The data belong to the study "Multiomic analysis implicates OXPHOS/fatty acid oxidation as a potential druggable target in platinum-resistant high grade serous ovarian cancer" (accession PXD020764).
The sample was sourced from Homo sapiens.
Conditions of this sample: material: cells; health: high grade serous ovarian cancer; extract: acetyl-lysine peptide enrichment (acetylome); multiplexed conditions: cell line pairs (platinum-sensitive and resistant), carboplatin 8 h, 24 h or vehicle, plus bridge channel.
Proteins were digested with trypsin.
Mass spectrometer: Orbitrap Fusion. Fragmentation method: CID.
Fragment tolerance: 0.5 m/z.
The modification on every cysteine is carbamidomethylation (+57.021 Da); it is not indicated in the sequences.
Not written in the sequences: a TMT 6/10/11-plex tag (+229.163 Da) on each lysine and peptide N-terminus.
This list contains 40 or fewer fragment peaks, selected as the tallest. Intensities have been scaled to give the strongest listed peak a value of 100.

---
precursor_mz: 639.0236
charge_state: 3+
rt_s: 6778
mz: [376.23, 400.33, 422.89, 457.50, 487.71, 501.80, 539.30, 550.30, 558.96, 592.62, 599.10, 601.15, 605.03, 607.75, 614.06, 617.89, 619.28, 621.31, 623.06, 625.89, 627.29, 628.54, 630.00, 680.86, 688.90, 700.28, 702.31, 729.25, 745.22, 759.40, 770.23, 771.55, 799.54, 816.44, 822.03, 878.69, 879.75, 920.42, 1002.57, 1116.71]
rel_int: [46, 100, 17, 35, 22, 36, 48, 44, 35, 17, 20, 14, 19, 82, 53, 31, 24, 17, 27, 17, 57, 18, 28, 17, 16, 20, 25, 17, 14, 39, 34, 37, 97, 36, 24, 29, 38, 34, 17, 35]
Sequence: MVVSIGWNPYYK
Confidence: very strong, 99%
Modifications: only the fixed ones; Molecular formula: C86[13C]8H141N17[15N]2O21S; Monoisotopic mass: 1914.0479 Da; Mass error: +0.5 ppm; Matched intensity: 44%; Bond coverage: 7 of 11; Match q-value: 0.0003; Protein: Riboflavin kinase (RFK, Q969G6); Position in protein: 61-72; Taxon: Homo sapiens; Precursor neutral mass: 1914.049 Da; Order not shown by the fragments: M1-I5
Annotation:
mz,ion
376.23,y_1
501.80,b_7(2+)
539.30,y_2
550.30,y_6(2+)
558.96,b_8(2+)
607.75,b_9(2+)
688.90,b_10(2+)
702.31,y_3
759.40,b_5
770.23,b_11(2+)
799.54,y_4
816.44,b_6
1002.57,b_7
1116.71,b_8